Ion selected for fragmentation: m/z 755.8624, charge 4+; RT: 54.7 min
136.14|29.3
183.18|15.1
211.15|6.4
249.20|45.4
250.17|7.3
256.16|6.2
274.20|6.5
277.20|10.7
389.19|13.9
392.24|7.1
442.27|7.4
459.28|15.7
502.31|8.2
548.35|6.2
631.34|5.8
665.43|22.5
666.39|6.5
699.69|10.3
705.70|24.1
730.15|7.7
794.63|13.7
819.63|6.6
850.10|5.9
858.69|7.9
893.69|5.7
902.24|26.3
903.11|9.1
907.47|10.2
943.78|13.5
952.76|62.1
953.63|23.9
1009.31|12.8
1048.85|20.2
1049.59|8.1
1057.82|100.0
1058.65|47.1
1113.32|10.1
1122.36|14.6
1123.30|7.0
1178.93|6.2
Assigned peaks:
* 548.35 = y4
* 730.15 = y11^2+
* 794.63 = y12^2+
* 858.69 = y13^2+
* 902.24 = y14^2+
* 952.76 = y15^2+
* 1009.31 = y16^2+
* 1057.82 = y17^2+
* 705.70 = y17^3+
* 1122.36 = y18^2+
* 1178.93 = y19^2+
* 277.20 = b2
* 392.24 = b3
* 665.43 = b6
* 907.47 = b8
* 459.28 = y3-18
* 1048.85 = y17-18^2+
* 1113.32 = y18-18^2+
* 249.20 = a2
* 136.14 = Imm-Y
* 666.39 = b6 isotope
Peptide: YIDSADLEPITSQEEPVRYHEAW[+15.9949]QK (70%); else other (30%)
Precursor neutral mass: 3019.420 Da

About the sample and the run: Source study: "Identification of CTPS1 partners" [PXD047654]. Organism(s): Homo sapiens. The study asks which proteins associate with the CTP synthetase CTPS1. GFP-tagged CTPS1 or GFP alone was stably expressed in CTPS1-knockout HEK293T cells and pulled down with anti-GFP beads for interactor identification by LC-MS/MS, with four independent samples per bait. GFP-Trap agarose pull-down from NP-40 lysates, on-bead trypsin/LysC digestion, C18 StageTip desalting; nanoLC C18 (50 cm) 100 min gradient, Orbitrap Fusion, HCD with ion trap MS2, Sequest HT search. Conditions of this sample: strain: HEK293T; material: cells; extract: GFP-Trap immunoprecipitate, on-bead tryptic digest. Proteolysis: trypsin. Precursors were fragmented using HCD; instrument: Orbitrap Fusion. The fragment scans are low resolution (about ±0.5 m/z).